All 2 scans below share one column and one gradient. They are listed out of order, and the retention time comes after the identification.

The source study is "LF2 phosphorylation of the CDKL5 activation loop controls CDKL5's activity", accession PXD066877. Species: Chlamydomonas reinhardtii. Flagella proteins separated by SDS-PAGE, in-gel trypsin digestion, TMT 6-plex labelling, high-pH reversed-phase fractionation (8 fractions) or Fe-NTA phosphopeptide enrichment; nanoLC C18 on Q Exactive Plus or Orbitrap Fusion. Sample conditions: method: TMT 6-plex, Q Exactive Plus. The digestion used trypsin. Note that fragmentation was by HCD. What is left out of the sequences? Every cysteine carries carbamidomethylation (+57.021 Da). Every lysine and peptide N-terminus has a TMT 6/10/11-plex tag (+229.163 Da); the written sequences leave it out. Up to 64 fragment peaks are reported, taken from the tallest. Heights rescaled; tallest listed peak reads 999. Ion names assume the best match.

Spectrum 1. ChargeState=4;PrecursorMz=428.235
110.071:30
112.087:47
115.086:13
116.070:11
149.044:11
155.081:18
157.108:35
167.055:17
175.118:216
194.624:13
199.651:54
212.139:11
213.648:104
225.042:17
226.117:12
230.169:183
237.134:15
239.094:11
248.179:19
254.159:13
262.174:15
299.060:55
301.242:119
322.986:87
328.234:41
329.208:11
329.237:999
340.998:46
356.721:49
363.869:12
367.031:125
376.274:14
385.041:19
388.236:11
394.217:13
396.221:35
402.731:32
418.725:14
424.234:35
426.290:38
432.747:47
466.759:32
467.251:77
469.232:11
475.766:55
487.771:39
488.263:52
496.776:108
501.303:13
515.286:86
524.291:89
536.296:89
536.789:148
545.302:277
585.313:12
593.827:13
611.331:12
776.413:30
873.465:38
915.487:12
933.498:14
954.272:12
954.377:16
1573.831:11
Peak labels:
175.118 → y1 +R
388.236 → y3 +GR
194.624 → y3^2
329.237 → b1 +V
426.290 → b2 +P
501.303 → b8^2
157.108 → y1-18
611.331 → y6-98
432.747 → y8-98^2
496.776 → y10-98^2
545.302 → y11-98^2
593.827 → y12-98^2
301.242 → a1
155.081 → internal-PG
226.117 → internal-PGA
254.159 → internal-PR
112.087 → imm R-17
230.169 → intact tag
Putative peptide: VPPPGAPRPGS(+79.97)GRR (near certain, 99%)
RT (min): 135.2

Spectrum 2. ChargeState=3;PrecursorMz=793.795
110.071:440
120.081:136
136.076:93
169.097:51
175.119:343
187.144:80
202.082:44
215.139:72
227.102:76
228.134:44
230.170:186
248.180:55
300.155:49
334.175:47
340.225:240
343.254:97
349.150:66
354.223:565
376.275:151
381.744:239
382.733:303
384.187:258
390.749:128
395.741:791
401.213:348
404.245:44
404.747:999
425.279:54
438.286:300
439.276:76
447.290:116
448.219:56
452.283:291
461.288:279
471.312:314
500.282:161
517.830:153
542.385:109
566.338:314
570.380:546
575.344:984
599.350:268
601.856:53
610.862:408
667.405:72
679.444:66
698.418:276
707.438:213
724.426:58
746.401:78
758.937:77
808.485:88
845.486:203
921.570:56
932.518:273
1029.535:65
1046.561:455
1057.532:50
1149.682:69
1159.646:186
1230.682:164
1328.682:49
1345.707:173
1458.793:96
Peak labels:
175.119 → y1 +R
401.213 → y3 +PE
500.282 → y4 +V
599.350 → y5 +V
698.418 → y6 +V
845.486 → y7 +F
932.518 → y8 +S
1046.561 → y9 +N
1159.646 → y10 +L
1230.682 → y11 +A
1345.707 → y12 +D
1458.793 → y13 +L
343.254 → b1 +I
471.312 → b2 +Q
570.380 → b3 +V
707.438 → b4 +H
354.223 → b4^2
808.485 → b5 +T
404.747 → b5^2
921.570 → b6 +L
461.288 → b6^2
517.830 → b7^2 +L
1149.682 → b8 +D
575.344 → b8^2
610.862 → b9^2 +A
667.405 → b10^2 +L
724.426 → b11^2 +N
384.187 → y3-17
1029.535 → y9-17
1328.682 → y12-17
395.741 → b5-18^2
452.283 → b6-18^2
566.338 → b8-18^2
601.856 → b9-18^2
758.937 → b12-18^2
542.385 → a3
679.444 → a4
187.144 → internal-TL-28
202.082 → internal-NS
215.139 → internal-TL
227.102 → internal-PE
228.134 → internal-QV
300.155 → internal-LDA
334.175 → internal-SFV
349.150 → internal-NSF
448.219 → internal-NSFV
110.071 → imm H
120.081 → imm F
230.170 → intact tag
Putative peptide: IQVHTLLDALNSFVVVPER (near certain, 99%)
RT (min): 234.6